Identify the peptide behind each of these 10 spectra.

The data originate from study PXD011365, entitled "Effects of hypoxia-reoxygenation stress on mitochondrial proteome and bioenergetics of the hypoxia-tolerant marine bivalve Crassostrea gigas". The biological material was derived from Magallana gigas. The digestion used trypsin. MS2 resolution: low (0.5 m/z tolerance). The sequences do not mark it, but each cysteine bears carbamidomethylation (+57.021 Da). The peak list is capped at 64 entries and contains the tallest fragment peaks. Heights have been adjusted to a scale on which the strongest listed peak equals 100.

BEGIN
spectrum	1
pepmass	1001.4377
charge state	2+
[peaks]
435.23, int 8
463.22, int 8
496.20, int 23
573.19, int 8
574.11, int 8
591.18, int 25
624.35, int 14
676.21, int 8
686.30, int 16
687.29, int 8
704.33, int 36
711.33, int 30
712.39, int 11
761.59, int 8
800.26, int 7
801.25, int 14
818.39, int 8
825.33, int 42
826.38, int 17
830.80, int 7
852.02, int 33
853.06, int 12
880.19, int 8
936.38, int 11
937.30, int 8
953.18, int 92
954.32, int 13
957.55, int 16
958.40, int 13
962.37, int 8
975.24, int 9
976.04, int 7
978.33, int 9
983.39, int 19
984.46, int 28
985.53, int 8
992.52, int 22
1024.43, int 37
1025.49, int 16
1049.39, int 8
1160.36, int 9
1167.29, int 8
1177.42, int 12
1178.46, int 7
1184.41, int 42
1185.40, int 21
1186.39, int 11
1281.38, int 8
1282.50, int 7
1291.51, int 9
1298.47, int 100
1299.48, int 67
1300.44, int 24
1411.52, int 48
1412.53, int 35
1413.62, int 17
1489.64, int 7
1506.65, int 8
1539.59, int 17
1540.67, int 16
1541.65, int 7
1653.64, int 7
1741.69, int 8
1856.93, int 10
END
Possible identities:
  SPDYQINCAQNSQYADK, 99%
Residues the ladder does not order: S1-D3, Y14-K17
Interpreted peaks: 1298.47 [y11], 953.18 [y8], 1299.48 [y11 M+1], 1411.52 [y12], 1184.41 [y10], 825.33 [y7], 1024.43 [y9], 704.33 [b6], 1412.53 [y12 M+1], 852.02 [y14^2], 711.33 [y6], 591.18 [b5], 496.20 [y4], 992.52 [parent-H2O^2], 1185.40 [y10 M+1], 1539.59 [y13], 826.38 [y7 M+1], 1025.49 [y9 M+1], 686.30 [b6-H2O], 1540.67 [y13 M+1], 801.25 [b7-NH3], 624.35 [y5], 954.32 [y8 M+1], 1177.42 [b10], 712.39 [y6 M+1], 936.38 [y8-NH3], 1160.36 [b10-NH3], 1291.51 [b11], 978.33 [b8], 676.21 [a6], 1049.39 [b9], 573.19 [b5-H2O], 463.22 [b4], 1281.38 [y11-NH3], 818.39 [b7], 435.23 [a4], 1506.65 [b13], 1282.50 [y11-NH3 M+1], 800.26 [b7-H2O], 1489.64 [b13-NH3], 1178.46 [b10 M+1]

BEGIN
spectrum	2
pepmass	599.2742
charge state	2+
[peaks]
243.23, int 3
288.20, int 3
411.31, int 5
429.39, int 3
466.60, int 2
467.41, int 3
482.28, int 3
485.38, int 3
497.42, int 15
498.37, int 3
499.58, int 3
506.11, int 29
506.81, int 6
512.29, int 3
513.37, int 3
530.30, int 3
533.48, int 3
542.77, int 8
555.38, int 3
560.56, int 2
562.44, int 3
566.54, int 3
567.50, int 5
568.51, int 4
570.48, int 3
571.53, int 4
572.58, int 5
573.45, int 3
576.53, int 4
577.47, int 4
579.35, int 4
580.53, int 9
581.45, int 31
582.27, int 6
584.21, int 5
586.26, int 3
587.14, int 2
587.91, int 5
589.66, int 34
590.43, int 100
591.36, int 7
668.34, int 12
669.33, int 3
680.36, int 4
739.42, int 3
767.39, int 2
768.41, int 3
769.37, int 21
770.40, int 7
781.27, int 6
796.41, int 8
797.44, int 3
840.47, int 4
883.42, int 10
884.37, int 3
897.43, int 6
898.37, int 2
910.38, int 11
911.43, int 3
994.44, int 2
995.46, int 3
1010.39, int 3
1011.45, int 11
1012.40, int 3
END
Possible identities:
  SVNGATGEM[Oxidation]TSK, 99%
Residues the ladder does not order: S1-V2, G7-E8, M9-K12
Interpreted peaks: 590.43 [parent-H2O^2], 506.11 [y10^2], 769.37 [y7], 497.42 [y10-H2O^2], 668.34 [y6], 1011.45 [y10], 770.40 [y7 M+1], 897.43 [y9], 411.31 [b5-H2O], 840.47 [y8], 1012.40 [y10 M+1], 512.29 [b6-H2O], 530.30 [b6], 669.33 [y6 M+1], 482.28 [y4], 898.37 [y9 M+1], 994.44 [y10-NH3]

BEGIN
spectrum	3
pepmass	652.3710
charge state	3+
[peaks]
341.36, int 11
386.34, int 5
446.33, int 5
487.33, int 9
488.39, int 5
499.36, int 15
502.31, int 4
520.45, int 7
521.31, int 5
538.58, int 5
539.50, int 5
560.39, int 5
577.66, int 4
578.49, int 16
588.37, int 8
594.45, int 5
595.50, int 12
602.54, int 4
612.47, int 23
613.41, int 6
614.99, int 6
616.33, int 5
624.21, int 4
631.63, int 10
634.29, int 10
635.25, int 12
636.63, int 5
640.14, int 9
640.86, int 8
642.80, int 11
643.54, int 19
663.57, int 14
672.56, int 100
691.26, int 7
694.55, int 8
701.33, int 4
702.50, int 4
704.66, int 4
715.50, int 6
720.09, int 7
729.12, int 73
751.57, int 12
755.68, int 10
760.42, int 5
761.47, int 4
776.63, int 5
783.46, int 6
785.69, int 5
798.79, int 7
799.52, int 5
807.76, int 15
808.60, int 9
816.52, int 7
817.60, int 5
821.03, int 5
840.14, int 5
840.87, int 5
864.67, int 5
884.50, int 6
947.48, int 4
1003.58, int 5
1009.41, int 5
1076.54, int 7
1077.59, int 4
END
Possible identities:
  SNLAIIPQDPVLFTGTIR, 99%
Residues the ladder does not order: S1-L3, P7-D9, P10-V11, F13-T14, G15-R18
Interpreted peaks: 672.56 [y12^2], 729.12 [y13^2], 612.47 [b6], 499.36 [b5], 807.76 [y7], 663.57 [y12-H2O^2], 595.50 [b6-NH3], 755.68 [b14^2], 631.63 [b12^2], 808.60 [y7 M+1], 694.55 [y6], 613.41 [b6 M+1], 785.69 [y14^2], 821.03 [y15^2], 446.33 [y4], 594.45 [b6-H2O], 386.34 [b4], 1003.58 [y9]

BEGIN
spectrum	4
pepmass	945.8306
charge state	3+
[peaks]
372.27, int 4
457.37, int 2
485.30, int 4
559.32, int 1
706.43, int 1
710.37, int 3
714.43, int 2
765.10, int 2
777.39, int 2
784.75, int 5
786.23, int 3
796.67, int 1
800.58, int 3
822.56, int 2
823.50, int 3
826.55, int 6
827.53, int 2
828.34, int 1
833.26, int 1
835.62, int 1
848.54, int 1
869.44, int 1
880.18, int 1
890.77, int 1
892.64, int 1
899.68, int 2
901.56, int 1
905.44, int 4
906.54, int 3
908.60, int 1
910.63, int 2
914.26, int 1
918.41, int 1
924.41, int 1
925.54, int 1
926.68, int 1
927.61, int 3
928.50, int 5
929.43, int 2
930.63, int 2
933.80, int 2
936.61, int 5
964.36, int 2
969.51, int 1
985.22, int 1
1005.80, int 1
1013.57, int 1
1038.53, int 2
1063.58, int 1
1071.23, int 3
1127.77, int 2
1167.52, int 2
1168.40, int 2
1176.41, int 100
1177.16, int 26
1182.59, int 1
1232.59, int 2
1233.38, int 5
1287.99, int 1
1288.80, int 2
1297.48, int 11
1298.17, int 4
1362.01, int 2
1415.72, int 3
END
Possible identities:
  IEEIPLDEVNLSSNETLIPVAHFQK, 90%
Residues the ladder does not order: I1-E2, D7-L11, S12-I18, P19-K25
Interpreted peaks: 1176.41 [y21^2], 1297.48 [y23^2], 826.55 [y7], 784.75 [y21^3], 485.30 [b4], 372.27 [b3], 1071.23 [y19^2], 786.23 [y14^2], 827.53 [y7 M+1], 1127.77 [y20^2]

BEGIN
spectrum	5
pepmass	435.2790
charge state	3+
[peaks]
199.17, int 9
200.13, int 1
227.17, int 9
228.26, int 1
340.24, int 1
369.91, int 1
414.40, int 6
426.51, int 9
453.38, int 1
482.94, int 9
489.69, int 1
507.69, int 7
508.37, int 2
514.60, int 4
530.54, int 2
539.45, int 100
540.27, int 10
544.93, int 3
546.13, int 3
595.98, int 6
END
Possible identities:
  LLILIHGNGVVR, 90%
Residues the ladder does not order: I5-R12
Interpreted peaks: 539.45 [y10^2], 426.51 [y8^2], 227.17 [b2], 482.94 [y9^2], 199.17 [a2], 595.98 [y11^2], 453.38 [b4]

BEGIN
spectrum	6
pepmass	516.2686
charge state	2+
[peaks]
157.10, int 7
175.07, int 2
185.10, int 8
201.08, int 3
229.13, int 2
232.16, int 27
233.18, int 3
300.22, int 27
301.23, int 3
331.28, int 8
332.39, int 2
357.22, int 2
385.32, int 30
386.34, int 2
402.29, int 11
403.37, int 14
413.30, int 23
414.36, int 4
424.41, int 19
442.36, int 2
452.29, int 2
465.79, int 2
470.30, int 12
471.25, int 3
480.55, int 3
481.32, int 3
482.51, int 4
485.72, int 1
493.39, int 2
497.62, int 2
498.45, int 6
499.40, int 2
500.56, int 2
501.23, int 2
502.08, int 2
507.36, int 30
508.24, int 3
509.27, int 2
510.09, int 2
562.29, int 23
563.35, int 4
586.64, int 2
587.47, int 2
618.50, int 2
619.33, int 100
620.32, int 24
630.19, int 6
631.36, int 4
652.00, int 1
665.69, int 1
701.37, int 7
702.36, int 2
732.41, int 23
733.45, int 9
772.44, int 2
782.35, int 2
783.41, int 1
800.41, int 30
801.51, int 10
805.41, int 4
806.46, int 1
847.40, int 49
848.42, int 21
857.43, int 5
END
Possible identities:
  ALDIGCAVGR, 99%
Residues the ladder does not order: A1-L2
Interpreted peaks: 619.33 [y6], 847.40 [y8], 507.36 [parent-H2O^2], 385.32 [a4], 800.41 [b8], 232.16 [y2], 300.22 [b3], 620.32 [y6 M+1], 413.30 [b4], 732.41 [y7], 562.29 [y5], 848.42 [y8 M+1], 424.41 [y8^2], 470.30 [b5], 402.29 [y4], 801.51 [b8 M+1], 733.45 [y7 M+1], 185.10 [b2], 331.28 [y3], 701.37 [b7], 630.19 [b6], 857.43 [b9], 563.35 [y5 M+1], 414.36 [b4 M+1], 471.25 [b5 M+1], 442.36 [a5], 702.36 [b7 M+1]

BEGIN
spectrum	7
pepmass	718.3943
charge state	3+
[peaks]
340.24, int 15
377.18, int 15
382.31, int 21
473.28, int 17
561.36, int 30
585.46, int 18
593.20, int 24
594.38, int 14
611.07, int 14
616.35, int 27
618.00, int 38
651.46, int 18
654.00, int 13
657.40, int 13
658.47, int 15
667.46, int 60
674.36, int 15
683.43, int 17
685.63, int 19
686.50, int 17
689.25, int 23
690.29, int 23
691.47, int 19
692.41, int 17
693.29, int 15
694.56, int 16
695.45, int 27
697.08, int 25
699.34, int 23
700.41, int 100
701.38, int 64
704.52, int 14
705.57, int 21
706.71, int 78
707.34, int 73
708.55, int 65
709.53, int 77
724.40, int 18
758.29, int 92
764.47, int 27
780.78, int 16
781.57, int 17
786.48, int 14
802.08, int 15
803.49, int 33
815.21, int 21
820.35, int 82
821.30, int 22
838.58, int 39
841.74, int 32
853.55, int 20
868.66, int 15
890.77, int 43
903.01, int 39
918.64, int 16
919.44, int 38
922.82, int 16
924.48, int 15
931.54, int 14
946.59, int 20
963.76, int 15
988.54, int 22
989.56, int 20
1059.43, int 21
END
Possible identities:
  IGLVKPGVPMEIVLNDESSR, 99%
Residues the ladder does not order: I1-V8, P9-E11, S19-R20
Interpreted peaks: 820.35 [y7], 707.34 [y6], 667.46 [b13^2], 838.58 [b16^2], 903.01 [b17^2], 618.00 [b12^2], 919.44 [y8], 561.36 [b11^2], 695.45 [y12^2], 764.47 [b8], 593.20 [y5], 690.29 [y6-NH3], 689.25 [y6-H2O], 821.30 [y7 M+1], 946.59 [b18^2], 724.40 [b14^2], 658.47 [b13-H2O^2]

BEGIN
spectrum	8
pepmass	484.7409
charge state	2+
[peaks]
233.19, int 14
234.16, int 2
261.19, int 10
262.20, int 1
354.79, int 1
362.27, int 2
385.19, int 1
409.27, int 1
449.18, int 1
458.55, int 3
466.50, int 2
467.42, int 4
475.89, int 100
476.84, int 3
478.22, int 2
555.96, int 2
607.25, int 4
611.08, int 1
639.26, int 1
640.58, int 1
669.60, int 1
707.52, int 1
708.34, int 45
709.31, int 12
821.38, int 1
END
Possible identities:
  FLTMEAEK, 99%
Residues the ladder does not order: F1-L2, M4-K8
Interpreted peaks: 475.89 [parent-H2O^2], 708.34 [y6], 233.19 [a2], 709.31 [y6 M+1], 261.19 [b2], 607.25 [y5]

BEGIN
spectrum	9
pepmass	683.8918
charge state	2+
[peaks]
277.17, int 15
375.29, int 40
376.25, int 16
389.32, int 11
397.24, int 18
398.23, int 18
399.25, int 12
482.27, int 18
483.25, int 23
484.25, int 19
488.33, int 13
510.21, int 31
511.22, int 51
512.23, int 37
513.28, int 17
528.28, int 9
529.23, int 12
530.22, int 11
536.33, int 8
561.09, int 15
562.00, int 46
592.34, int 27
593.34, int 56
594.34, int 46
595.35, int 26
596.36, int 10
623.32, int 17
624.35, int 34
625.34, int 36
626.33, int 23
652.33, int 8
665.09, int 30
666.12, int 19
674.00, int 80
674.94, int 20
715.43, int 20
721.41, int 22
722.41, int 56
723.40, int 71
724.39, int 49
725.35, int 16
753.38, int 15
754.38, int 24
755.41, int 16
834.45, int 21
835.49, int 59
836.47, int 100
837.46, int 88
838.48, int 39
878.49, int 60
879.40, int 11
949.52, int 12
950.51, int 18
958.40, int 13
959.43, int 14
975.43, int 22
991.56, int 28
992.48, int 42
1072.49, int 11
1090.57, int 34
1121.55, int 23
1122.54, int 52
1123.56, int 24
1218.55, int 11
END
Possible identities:
  FEVIYNLLSIR, 90%
Residues the ladder does not order: F1-E2, N6-L7, S9-R11
Interpreted peaks: 878.49 [y7], 992.48 [b8], 375.29 [y3], 1090.57 [y9], 991.56 [y8], 975.43 [b8-NH3], 715.43 [y6], 277.17 [b2], 488.33 [y4], 652.33 [b5]

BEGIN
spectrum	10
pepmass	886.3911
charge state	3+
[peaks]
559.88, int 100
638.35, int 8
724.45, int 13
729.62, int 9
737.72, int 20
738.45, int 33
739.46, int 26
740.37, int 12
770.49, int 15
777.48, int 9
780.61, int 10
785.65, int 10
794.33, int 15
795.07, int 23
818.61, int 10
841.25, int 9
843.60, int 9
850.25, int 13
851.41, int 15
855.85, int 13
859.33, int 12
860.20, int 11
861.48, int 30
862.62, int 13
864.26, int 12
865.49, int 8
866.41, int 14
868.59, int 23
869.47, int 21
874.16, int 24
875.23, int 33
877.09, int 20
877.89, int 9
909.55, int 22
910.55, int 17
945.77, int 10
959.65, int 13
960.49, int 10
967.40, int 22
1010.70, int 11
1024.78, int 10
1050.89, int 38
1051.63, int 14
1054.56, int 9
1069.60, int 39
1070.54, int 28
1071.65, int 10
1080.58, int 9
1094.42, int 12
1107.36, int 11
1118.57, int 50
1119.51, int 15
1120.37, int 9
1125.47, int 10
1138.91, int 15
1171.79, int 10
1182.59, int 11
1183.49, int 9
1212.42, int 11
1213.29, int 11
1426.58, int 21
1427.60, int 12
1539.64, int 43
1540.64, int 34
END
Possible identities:
  ALFDYNPEDDDMIPCPQAGVSFR, 90%
Residues the ladder does not order: A1-Y5, P7-M12, P14-C15, P16-R23
Interpreted peaks: 559.88 [y10^2], 1118.57 [y10], 1539.64 [b13], 1540.64 [b13 M+1], 861.48 [y8], 967.40 [y17^2], 1426.58 [b12], 1119.51 [y10 M+1], 770.49 [b13^2], 862.62 [y8 M+1], 724.45 [b6], 1427.60 [b12 M+1], 1024.78 [y18^2]